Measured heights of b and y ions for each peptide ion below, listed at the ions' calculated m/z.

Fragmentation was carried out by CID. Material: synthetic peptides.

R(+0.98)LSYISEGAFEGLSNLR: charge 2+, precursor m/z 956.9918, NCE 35
```
1738.865: 2 <b16>
1642.807: 12 <y15>
1625.781: 2 <b15>
1555.775: 7 <y14>
1511.738: 2 <b14>
1424.706: 7 <b13>
1392.712: 21 <y13>
1311.622: 1 <b12>
1279.628: 96 <y12>
1254.600: 7 <b11>
1192.596: 23 <y11>
1125.557: 4 <b10>
1063.553: 57 <y10>
1006.532: 15 <y9>
978.489: 3 <b9>
935.495: 100 <y8>
907.452: 2 <b8>
878.449: 5 <y16^2>
869.936: 2 <b16^2>
850.430: 3 <b7>
821.907: 5 <y15^2>
813.394: 2 <b15^2>
788.426: 35 <y7>
778.391: 4 <y14^2>
721.388: 1 <b6>
696.859: 1 <y13^2>
659.383: 44 <y6>
634.356: 4 <b5>
602.362: 6 <y5>
521.272: 3 <b4>
503.769: 7 <y9^2>
489.278: 32 <y4>
402.246: 7 <y3>
358.208: 1 <b3>
288.203: 2 <y2>
```

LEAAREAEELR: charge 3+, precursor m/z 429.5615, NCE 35
```
587.297: 13 <y10^2>
546.288: 1 <y4>
522.775: 100 <y9^2>
500.241: 1 <b9^2>
487.257: 6 <y8^2>
417.246: 3 <y3>
314.171: 1 <b3>
288.203: 3 <y2>
243.134: 13 <b2>
```

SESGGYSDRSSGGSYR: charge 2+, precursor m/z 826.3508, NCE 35
```
1477.583: 7 <b15>
1314.519: 4 <b14>
1227.487: 2 <b13>
1170.466: 3 <b12>
1113.444: 2 <b11>
1026.412: 2 <b10>
939.380: 6 <b9>
869.422: 18 <y8>
783.279: 7 <b8>
782.835: 3 <y15^2>
718.313: 100 <y14^2>
713.321: 22 <y7>
674.797: 5 <y13^2>
646.287: 3 <y12^2>
626.289: 8 <y6>
617.776: 3 <y11^2>
581.220: 1 <b6>
539.257: 5 <y5>
536.244: 1 <y10^2>
492.728: 2 <y9^2>
482.236: 1 <y4>
435.215: 41 <y8^2>
425.214: 1 <y3>
338.182: 2 <y2>
```

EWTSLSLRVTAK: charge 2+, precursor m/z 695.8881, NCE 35
```
1244.663: 5 <b11>
1173.626: 4 <b10>
1075.647: 9 <y10>
1072.579: 2 <b9>
974.599: 8 <y9>
973.510: 3 <b8>
887.567: 4 <y8>
774.483: 13 <y7>
687.451: 100 <y6>
631.367: 12 <y11^2>
622.835: 2 <b11^2>
617.293: 1 <b5>
574.367: 4 <y5>
538.327: 7 <y10^2>
487.259: 2 <b8^2>
418.266: 2 <y4>
319.198: 3 <y3>
316.129: 1 <b2>
218.150: 2 <y2>
```

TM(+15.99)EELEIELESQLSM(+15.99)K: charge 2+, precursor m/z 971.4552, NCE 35
```
1795.798: 6 <b15>
1693.820: 12 <y14>
1648.762: 7 <b14>
1564.777: 9 <y13>
1561.730: 45 <b13>
1448.646: 17 <b12>
1435.735: 13 <y12>
1322.651: 50 <y11>
1320.588: 13 <b11>
1233.556: 70 <b10>
1193.608: 61 <y10>
1104.513: 46 <b9>
1080.524: 100 <y9>
991.429: 38 <b8>
951.482: 60 <y8>
920.931: 4 <y15^2>
862.386: 52 <b7>
847.414: 3 <y14^2>
838.398: 78 <y7>
749.302: 40 <b6>
718.371: 1 <y12^2>
709.355: 100 <y6>
661.829: 2 <y11^2>
622.323: 12 <y5>
620.260: 22 <b5>
540.766: 4 <y9^2>
507.176: 10 <b4>
494.264: 32 <y4>
476.244: 4 <y8^2>
381.180: 40 <y3>
378.133: 7 <b3>
294.148: 5 <y2>
```

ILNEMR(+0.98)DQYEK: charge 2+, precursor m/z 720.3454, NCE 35
```
1326.599: 4 <y10>
1293.578: 33 <b10>
1213.515: 78 <y9>
1164.535: 15 <b9>
1099.472: 31 <y8>
1001.472: 17 <b8>
970.430: 69 <y7>
873.413: 19 <b7>
839.389: 61 <y6>
758.387: 23 <b6>
682.304: 98 <y5>
663.803: 32 <y10^2>
647.293: 4 <b10^2>
607.261: 100 <y9^2>
601.301: 41 <b5>
567.277: 28 <y4>
550.240: 5 <y8^2>
485.719: 2 <y7^2>
470.261: 23 <b4>
439.219: 35 <y3>
341.218: 14 <b3>
276.155: 8 <y2>
227.175: 10 <b2>
```

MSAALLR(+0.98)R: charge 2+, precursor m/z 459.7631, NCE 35
```
787.478: 15 <y7>
744.407: 6 <b7>
700.446: 26 <y6>
629.409: 17 <y5>
587.322: 20 <b6>
558.372: 45 <y4>
474.238: 18 <b5>
445.288: 100 <y3>
394.243: 2 <y7^2>
372.707: 5 <b7^2>
361.154: 13 <b4>
350.727: 9 <y6^2>
332.204: 16 <y2>
315.208: 6 <y5^2>
290.117: 7 <b3>
219.080: 13 <b2>
175.119: 15 <y1>
```

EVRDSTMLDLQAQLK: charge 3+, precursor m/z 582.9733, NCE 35
```
1160.634: 3 <y10>
1047.478: 25 <b9>
932.451: 19 <b8>
928.546: 21 <y8>
819.367: 46 <b7>
815.462: 92 <y7>
809.435: 3 <y14^2>
800.904: 57 <b14^2>
759.901: 3 <y13^2>
744.362: 69 <b13^2>
700.435: 45 <y6>
688.326: 16 <b6>
681.850: 7 <y12^2>
680.332: 58 <b12^2>
644.814: 47 <b11^2>
624.337: 1 <y11^2>
587.278: 9 <b5>
530.297: 14 <y9^2>
524.242: 88 <b9^2>
500.246: 1 <b4>
466.729: 49 <b8^2>
464.777: 52 <y8^2>
459.293: 100 <y4>
410.187: 10 <b7^2>
408.235: 22 <y7^2>
388.255: 32 <y3>
385.219: 3 <b3>
350.721: 20 <y6^2>
294.179: 11 <y5^2>
260.197: 24 <y2>
229.118: 9 <b2>
```

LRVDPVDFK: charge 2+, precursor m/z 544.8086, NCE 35
```
942.504: 9 <b8>
819.425: 2 <y7>
795.436: 100 <b7>
680.409: 5 <b6>
605.329: 47 <y5>
484.288: 65 <b4>
409.208: 4 <y3>
294.181: 50 <y2>
```

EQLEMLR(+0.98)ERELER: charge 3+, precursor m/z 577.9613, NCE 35
```
779.383: 1 <b12^2>
737.888: 66 <y11^2>
681.346: 75 <y10^2>
616.824: 86 <y9^2>
551.304: 100 <y8^2>
546.288: 8 <y4>
494.762: 58 <y7^2>
417.246: 4 <y3>
416.220: 23 <y6^2>
351.698: 7 <y5^2>
304.162: 3 <y2>
258.108: 2 <b2>
```

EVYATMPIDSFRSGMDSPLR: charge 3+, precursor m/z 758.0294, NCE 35
```
1022.485: 36 <y18^2>
940.953: 18 <y17^2>
905.444: 45 <b8>
854.911: 38 <y15^2>
792.360: 2 <b7>
789.391: 100 <y14^2>
749.356: 4 <b13^2>
740.864: 5 <y13^2>
718.355: 2 <y6>
695.307: 3 <b6>
684.322: 4 <y12^2>
626.809: 3 <y11^2>
587.315: 1 <y5>
564.266: 2 <b5>
509.759: 1 <y9^2>
472.288: 4 <y4>
463.219: 2 <b4>
229.118: 1 <b2>
```

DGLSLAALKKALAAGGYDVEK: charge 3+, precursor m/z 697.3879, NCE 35
```
1221.647: 2 <y12>
1093.552: 6 <y11>
1068.641: 3 <b11>
1022.515: 13 <y10>
997.604: 5 <b10>
972.525: 17 <b20^2>
959.554: 4 <y19^2>
909.431: 50 <y9>
908.004: 4 <b19^2>
903.012: 42 <y18^2>
869.509: 3 <b9>
859.496: 25 <y17^2>
858.470: 30 <b18^2>
838.394: 70 <y8>
802.954: 64 <y16^2>
800.956: 2 <b17^2>
767.357: 100 <y7>
741.414: 13 <b8>
731.917: 8 <y14^2>
719.425: 4 <b16^2>
710.336: 33 <y6>
690.914: 9 <b15^2>
675.375: 23 <y13^2>
662.403: 24 <b14^2>
653.314: 20 <y5>
628.330: 11 <b7>
626.885: 15 <b13^2>
611.327: 8 <y12^2>
591.366: 17 <b12^2>
557.293: 10 <b6>
534.824: 11 <b11^2>
511.761: 16 <y10^2>
490.251: 4 <y4>
486.256: 5 <b5>
455.219: 6 <y9^2>
435.258: 2 <b9^2>
384.182: 5 <y7^2>
375.224: 13 <y3>
373.172: 8 <b4>
327.161: 4 <y5^2>
286.140: 2 <b3>
276.155: 2 <y2>
```

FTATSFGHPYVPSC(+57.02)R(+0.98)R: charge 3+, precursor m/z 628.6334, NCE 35
```
1208.573: 3 <b11>
1035.504: 2 <y8>
868.912: 10 <y15^2>
849.389: 2 <b8>
818.388: 100 <y14^2>
782.870: 29 <y13^2>
775.388: 2 <y6>
732.346: 20 <y12^2>
712.330: 5 <b7>
688.830: 11 <y11^2>
676.320: 13 <y5>
655.309: 2 <b6>
615.296: 13 <y10^2>
604.790: 7 <b11^2>
586.785: 7 <y9^2>
579.267: 3 <y4>
555.256: 3 <b10^2>
518.256: 9 <y8^2>
508.240: 1 <b5>
492.235: 1 <y3>
421.208: 2 <b4>
338.663: 8 <y5^2>
249.123: 7 <b2>
```

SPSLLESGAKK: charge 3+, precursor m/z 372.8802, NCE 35
```
732.425: 2 <y7>
627.335: 7 <b6>
619.341: 4 <y6>
515.301: 29 <y10^2>
498.292: 7 <b5>
490.298: 13 <y5>
485.764: 1 <b10^2>
466.774: 100 <y9^2>
423.258: 11 <y8^2>
403.266: 6 <y4>
385.208: 4 <b4>
366.716: 81 <y7^2>
346.245: 2 <y3>
310.174: 3 <y6^2>
275.208: 2 <y2>
272.124: 2 <b3>
245.653: 33 <y5^2>
202.137: 3 <y4^2>
185.092: 33 <b2>
147.113: 3 <y1>
```